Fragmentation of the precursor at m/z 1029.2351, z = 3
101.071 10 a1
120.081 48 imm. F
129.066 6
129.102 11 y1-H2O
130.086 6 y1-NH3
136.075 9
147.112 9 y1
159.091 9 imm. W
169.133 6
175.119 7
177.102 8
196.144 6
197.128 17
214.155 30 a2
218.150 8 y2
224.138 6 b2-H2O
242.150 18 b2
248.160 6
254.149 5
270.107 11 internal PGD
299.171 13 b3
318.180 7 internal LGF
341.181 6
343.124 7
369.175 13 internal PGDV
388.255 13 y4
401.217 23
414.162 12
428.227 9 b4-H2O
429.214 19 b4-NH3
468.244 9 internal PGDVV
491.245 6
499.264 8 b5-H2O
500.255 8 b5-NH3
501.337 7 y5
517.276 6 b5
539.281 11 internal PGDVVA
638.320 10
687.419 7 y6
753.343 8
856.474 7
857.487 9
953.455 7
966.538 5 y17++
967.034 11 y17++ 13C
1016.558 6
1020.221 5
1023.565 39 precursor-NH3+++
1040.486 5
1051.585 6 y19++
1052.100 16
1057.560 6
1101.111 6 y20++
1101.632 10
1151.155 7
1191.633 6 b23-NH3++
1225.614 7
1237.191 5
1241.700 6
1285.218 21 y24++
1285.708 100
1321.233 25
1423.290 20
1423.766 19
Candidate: QLGFAPGDVVAVFLEGRPEFVGLWLGLAK
How sure: highly likely
PTMs: none
Elemental formula: C148H225N35O37
Calculated monoisotopic mass: 3084.6801 Da
Mass error: +1.1 ppm
Explained intensity: 49%
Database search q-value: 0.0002
From protein: Long-chain fatty acid transport protein 1 (Slc27a1, Q60714)
Residues: 122-150
Protein's organism: Mus musculus
Stretches of unproven order: Q1-L2, F4-A5, P6-V9, A11-V12, F13-L23, G26-L27

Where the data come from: Sample from Mus musculus. The sample: genotype: wild type; material: skeletal muscle; extract: integral membrane fraction (carbonate-extracted); time: adult. The proteins had been digested by trypsin.